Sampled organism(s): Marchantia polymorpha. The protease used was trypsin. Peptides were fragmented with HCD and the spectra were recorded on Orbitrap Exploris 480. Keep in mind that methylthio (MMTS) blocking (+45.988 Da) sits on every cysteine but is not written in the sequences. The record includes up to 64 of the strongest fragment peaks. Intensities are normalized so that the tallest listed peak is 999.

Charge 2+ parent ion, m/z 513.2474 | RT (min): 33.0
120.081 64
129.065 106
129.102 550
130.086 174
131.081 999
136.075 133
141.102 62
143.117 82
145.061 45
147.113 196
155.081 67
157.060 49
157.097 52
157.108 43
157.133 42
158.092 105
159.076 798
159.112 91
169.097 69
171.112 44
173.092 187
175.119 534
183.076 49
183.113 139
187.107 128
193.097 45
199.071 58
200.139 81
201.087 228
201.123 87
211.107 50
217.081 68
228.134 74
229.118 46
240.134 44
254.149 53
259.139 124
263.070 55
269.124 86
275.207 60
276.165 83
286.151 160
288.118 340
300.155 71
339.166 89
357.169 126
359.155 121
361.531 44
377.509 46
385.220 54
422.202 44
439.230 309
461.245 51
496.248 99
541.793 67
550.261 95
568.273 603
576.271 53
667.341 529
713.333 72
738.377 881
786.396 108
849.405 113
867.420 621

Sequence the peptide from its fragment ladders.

The precursor is at m/z 513.2474, its charge is 2+, and its neutral mass is 1024.480 Da.

y series, reading in from the C-terminus, initial value water plus a proton (19.018):
y1 175.119: +156.101 = R
y2 276.165: +101.046 = T
y3 439.230: +163.065 = Y
y4 568.273: +129.043 = E
y5 667.341: +99.068 = V
y6 738.377: +71.036 = A
y7 867.420: +129.043 = E
Beyond the last y ion, up to the whole peptide (MH+): 158.07 = a mass that would fit A + S, or G + T

b series | from N-terminus | start H+ (1.007):
b2 159.076: +158.069 = a mass that would fit A + S, or G + T
b3 288.118: +129.042 = E
b4 359.155: +71.037 = A

Result: {158.069}EAVEYTR, incomplete where a mass is shown.

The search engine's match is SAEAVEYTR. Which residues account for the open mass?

- SA: calculated 158.069, observed 158.069
Peptide mass: 1024.483 Da (calculated).

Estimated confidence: high
Ions assigned:
131.081: a2
136.075: Imm-Y
143.117: internal-AV-CO
157.108: y1-H2O
158.092: y1-NH3
159.076: b2
171.112: internal-AV
173.092: internal-AE-CO
175.119: y1
183.076: internal-AE-H2O
201.087: internal-AE
201.123: internal-VE-CO
211.107: internal-VE-H2O
229.118: internal-VE
259.139: y2-NH3
276.165: y2
288.118: b3
300.155: internal-EAV
359.155: b4
422.202: y3-NH3
439.230: y3
550.261: y4-H2O
568.273: y4
667.341: y5
738.377: y6
849.405: y7-H2O
867.420: y7